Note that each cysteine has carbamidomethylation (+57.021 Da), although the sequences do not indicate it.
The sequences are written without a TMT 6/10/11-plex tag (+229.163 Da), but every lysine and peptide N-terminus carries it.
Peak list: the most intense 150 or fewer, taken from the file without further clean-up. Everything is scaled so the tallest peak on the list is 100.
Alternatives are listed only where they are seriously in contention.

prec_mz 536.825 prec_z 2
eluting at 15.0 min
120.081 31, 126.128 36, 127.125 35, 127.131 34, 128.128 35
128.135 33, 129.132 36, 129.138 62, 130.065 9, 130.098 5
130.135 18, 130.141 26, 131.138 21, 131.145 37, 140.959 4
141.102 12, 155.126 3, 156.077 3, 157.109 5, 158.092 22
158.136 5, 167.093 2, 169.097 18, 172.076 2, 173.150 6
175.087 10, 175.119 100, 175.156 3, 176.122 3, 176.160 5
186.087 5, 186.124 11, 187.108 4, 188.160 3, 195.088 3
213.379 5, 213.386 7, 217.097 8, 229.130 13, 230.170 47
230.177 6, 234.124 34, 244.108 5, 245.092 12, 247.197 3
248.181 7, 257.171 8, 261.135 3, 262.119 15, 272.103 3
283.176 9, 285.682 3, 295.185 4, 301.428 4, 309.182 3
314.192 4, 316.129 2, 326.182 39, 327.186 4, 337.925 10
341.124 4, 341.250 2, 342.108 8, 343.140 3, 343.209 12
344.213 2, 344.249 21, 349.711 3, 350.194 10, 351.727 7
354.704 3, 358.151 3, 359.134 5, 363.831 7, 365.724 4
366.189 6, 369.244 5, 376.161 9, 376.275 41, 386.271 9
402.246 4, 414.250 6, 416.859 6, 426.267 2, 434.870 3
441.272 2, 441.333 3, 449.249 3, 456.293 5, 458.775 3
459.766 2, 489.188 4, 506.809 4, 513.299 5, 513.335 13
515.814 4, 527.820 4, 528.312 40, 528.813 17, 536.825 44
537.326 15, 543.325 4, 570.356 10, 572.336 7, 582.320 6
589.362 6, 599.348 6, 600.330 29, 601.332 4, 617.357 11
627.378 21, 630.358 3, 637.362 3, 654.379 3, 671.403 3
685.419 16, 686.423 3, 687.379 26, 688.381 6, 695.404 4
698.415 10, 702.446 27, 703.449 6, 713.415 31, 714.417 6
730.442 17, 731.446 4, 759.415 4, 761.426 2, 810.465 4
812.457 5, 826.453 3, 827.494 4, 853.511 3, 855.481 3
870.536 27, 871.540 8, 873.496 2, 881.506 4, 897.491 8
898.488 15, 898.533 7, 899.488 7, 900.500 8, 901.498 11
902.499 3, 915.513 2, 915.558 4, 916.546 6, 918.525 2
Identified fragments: 126.128 is tag reporter; 127.125 is tag reporter; 127.131 is tag reporter; 128.128 is tag reporter; 128.135 is tag reporter; 129.132 is tag reporter; 129.138 is tag reporter; 130.135 is tag reporter; 130.141 is tag reporter; 131.138 is tag reporter; 131.145 is tag reporter; 157.109 is y1-H2O; 158.092 is y1-NH3; 175.119 is y1; 176.122 is y1+i; 229.130 is y2-NH3; 230.170 is intact tag; 309.182 is b4(2+); 326.182 is y3-NH3; 327.186 is y3-NH3+i; 343.209 is y3; 344.213 is y3+i; 365.724 is b5(2+); 386.271 is b1; 414.250 is b6(2+); 426.267 is b2-NH3; 456.293 is y4; 513.299 is b3-NH3; 527.820 is p-H2O(2+); 528.312 is p-NH3(2+); 528.813 is p-NH3(2+)+i; 536.825 is p(2+); 537.326 is p(2+)+i; 543.325 is y5; 589.362 is a4; 599.348 is b4-H2O; 600.330 is b4-NH3; 601.332 is b4-NH3+i; 617.357 is b4; 630.358 is y6; 687.379 is y7; 688.381 is y7+i; 702.446 is a5; 703.449 is a5+i; 713.415 is b5-NH3; 714.417 is b5-NH3+i; 730.442 is b5; 731.446 is b5+i; 810.465 is b6-NH3; 827.494 is b6; 870.536 is a7; 871.540 is a7+i; 881.506 is b7-NH3; 898.533 is b7
Suggested sequence: RGSSLPAR
Probability correct: 0.99
Alternatives: nothing close
Formula: C42[13C]4H82N15[15N]O13
Calculated mass: 1071.6352 Da
Share of listed intensity explained: 61%
Cleavages seen: 7 of 7
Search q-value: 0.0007
Measured neutral mass: 1071.635 Da
Stretches of unproven order: none

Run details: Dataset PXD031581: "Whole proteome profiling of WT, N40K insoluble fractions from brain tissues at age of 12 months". Source organism: Mus musculus. Digestion of the proteins employed trypsin. The instrument in this experiment was Q Exactive HF; ions were fragmented by HCD.